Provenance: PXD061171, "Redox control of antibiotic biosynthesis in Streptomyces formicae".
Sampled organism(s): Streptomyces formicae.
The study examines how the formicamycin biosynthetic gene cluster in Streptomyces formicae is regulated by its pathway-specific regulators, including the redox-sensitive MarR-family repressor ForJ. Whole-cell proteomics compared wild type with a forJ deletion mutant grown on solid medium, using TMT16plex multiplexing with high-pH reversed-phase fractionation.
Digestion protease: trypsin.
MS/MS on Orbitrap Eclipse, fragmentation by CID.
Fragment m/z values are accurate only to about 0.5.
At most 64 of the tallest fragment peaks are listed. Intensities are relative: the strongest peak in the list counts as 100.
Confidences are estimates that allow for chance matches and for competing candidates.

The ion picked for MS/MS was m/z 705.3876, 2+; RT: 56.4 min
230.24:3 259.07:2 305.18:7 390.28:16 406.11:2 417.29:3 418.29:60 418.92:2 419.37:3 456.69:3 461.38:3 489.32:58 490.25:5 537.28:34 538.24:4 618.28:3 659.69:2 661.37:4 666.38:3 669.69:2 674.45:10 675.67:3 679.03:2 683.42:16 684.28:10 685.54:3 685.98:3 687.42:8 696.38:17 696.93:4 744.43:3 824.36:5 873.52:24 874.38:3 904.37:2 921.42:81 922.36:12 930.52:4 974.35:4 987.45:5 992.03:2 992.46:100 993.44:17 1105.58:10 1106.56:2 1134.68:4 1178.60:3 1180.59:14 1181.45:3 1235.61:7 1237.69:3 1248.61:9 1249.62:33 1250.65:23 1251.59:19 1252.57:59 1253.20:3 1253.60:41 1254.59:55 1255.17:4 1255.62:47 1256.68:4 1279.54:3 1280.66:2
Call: (+304.21)-IAPGTEGGFTR
Chance of being right: 0.98
PTMs: a TMTpro tag on the N-terminus | Calculated mass: 1408.7635 Da | Explained intensity: 52% | Protein: Aconitate hydratase (KY5_6133, A0A291QHG3) | Residues: 741-751 | Neutral mass: 1408.761 Da
Identified fragments:
* 537.28 = y5
* 666.38 = y6
* 824.36 = y8
* 921.42 = y9
* 992.46 = y10
* 418.29 = b1
* 489.32 = b2
* 744.43 = b5
* 873.52 = b6
* 930.52 = b7
* 987.45 = b8
* 1134.68 = b9
* 1235.61 = b10
* 259.07 = y2-NH3
* 406.11 = y3-NH3
* 904.37 = y9-NH3
* 390.28 = a1
* 696.38 = p-H2O^2
* 490.25 = b2+i
* 538.24 = y5+i
* 874.38 = b6+i
* 922.36 = y9+i
* 993.44 = y10+i